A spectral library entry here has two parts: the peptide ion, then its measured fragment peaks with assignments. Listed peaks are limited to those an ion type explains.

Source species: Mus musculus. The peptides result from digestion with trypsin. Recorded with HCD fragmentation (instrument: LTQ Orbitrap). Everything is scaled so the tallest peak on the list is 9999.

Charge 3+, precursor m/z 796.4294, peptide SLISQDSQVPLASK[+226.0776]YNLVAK
<pre>
129.102; 2820 y1-H2O
130.086; 2189 y1-NH3
136.076; 6185 imm Y
147.113; 3520 y1
173.129; 9999 a2
200.140; 1724 y2-H2O
201.123; 8629 b2
218.150; 5360 y2
282.181; 1892 internal-PLA
313.114; 1728 internal-SQD-H2O
314.208; 2243 b3
317.219; 2734 y3
327.203; 1682 internal-NLV
331.124; 4347 internal-SQD
430.303; 1642 y4
544.345; 3063 y5
707.406; 4990 y6
715.397; 4104 y11^2
1061.582; 1447 y7
1148.617; 3294 y8
1219.646; 2705 y9
1220.657; 3331 y9 iso1
1429.784; 6313 y11
1430.792; 6676 y11 iso1
</pre>
How sure: 90%